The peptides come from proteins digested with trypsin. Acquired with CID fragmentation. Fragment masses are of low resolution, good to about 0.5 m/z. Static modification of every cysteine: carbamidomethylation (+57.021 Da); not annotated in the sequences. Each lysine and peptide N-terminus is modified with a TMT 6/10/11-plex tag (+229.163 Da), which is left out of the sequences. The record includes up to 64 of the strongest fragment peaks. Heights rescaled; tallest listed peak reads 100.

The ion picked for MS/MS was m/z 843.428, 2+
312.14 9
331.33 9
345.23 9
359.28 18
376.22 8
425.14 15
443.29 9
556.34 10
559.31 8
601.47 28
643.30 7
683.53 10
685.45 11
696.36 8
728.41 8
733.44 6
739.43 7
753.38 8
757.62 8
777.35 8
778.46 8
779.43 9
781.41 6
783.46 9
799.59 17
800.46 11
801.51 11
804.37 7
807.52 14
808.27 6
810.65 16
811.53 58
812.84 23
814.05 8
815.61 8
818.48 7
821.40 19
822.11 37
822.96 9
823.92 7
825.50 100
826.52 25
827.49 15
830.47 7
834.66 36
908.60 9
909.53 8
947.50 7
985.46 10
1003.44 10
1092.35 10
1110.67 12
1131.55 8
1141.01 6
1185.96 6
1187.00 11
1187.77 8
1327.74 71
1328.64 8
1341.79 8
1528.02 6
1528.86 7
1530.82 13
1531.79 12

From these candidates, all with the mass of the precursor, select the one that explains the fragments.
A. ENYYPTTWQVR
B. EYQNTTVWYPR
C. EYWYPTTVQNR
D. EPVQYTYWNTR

Candidate D: EPVQYTYWNTR. The b and y ions that match come to 4 for A, 3 for B, 3 for C and 8 for D.

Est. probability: 99%
Labelled peaks: 331.33 = a1; 359.28 = b1; 559.31 = y4-NH3; 683.53 = b4; 739.43 = y5; 818.48 = a5; 834.66 = parent-H2O 2+; 947.50 = b6; 985.46 = y7-H2O; 1003.44 = y7; 1110.67 = b7; 1131.55 = y8; 1327.74 = y10; 1328.64 = y10 isotope